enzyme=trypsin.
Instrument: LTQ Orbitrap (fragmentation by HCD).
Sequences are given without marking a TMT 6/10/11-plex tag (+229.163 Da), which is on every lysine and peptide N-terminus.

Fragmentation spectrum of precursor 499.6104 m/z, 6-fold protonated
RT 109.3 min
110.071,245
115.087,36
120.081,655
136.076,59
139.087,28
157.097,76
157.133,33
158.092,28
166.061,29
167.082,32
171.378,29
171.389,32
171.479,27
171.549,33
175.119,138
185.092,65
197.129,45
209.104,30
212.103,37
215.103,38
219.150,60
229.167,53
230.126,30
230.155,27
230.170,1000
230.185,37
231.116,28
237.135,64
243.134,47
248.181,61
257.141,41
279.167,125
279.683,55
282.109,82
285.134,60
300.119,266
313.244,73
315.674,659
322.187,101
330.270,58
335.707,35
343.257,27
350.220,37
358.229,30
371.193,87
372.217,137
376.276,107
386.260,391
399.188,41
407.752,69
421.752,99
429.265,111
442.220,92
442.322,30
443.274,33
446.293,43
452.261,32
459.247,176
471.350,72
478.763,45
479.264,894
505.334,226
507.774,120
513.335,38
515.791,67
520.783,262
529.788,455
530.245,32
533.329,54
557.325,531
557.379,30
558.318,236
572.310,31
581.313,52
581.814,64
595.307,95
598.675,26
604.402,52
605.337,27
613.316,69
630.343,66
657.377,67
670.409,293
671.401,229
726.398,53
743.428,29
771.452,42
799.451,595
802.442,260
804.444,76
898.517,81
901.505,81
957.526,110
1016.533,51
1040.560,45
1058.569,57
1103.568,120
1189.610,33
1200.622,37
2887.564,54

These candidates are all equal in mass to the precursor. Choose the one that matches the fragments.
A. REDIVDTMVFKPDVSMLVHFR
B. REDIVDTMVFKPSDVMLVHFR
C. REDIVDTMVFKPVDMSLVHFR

REDIVDTMVFKPSDVMLVHFR, candidate B. For the b and y ions, the match counts are 20 for A, 22 for B and 19 for C.

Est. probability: 99%
What each peak is: {"110.071": "imm(H)", "120.081": "imm(F)", "157.097": "int(PS-CO)", "158.092": "y1-NH3", "167.082": "int(PS-H2O)", "175.119": "y1", "185.092": "int(PS)", "215.103": "int(VD)", "230.126": "y3²⁺", "230.170": "cleaved tag", "231.116": "int(MV)", "237.135": "int(VH)", "257.141": "int(HF-CO)", "282.109": "int(PSD-H2O)", "285.134": "int(HF)", "300.119": "int(PSD)", "315.674": "b3²⁺", "322.187": "y2", "350.220": "int(LVH)", "372.217": "b4²⁺", "399.188": "int(PSDV)", "421.752": "b5²⁺", "442.220": "y3-NH3", "459.247": "y3", "479.264": "b6²⁺", "505.334": "int(FK)", "520.783": "b7-H2O²⁺", "529.788": "b7²⁺", "558.318": "y4", "595.307": "b8²⁺", "604.402": "int(VFK)", "613.316": "b3-NH3", "630.343": "b3", "657.377": "int(KPSD)", "671.401": "y5", "726.398": "b4-NH3", "743.428": "b4", "802.442": "y6", "901.505": "y7", "957.526": "b6", "1016.533": "y8", "1040.560": "b7-H2O", "1058.569": "b7", "1103.568": "y9", "1189.610": "b8", "1200.622": "y10"}